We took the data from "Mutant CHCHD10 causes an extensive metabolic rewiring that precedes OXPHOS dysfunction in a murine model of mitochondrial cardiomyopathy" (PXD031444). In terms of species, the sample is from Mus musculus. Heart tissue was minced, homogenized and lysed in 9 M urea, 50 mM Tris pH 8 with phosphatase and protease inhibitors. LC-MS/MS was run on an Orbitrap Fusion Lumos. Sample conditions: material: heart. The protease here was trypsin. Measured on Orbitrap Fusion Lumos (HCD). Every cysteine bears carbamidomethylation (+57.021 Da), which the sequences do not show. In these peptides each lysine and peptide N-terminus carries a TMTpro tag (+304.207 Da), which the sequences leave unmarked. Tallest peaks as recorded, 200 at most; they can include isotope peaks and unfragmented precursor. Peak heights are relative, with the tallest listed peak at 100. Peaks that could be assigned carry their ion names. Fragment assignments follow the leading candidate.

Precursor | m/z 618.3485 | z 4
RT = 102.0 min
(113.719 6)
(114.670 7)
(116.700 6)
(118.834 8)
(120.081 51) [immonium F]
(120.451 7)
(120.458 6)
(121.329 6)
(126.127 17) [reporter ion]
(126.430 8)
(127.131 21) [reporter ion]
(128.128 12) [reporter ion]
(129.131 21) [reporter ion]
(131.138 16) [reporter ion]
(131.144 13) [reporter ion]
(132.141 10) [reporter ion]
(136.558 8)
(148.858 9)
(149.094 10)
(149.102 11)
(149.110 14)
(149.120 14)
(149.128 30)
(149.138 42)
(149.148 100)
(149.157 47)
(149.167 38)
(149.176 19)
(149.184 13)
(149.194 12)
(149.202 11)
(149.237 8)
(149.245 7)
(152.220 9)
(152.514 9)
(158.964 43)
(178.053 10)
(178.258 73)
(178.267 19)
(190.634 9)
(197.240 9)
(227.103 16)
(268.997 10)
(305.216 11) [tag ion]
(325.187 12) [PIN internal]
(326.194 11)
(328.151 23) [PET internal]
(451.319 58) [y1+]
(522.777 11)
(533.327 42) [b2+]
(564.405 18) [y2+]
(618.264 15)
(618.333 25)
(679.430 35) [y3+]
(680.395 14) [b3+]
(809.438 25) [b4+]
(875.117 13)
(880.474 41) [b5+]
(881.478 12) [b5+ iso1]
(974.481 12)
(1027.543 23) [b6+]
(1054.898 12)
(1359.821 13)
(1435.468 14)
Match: EVFEAFPETPINIDIK (0.99)
Modified residues: only the fixed ones | Chemical formula: C103[13C]14H182N20[15N]4O33 | Mass error: -0.1 ppm | Cleavages seen: 8 of 15 | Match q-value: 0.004 | Organism: Mus musculus | Precursor neutral mass: 2469.365 Da | Stretches of unproven order: E1-V2, P7-I13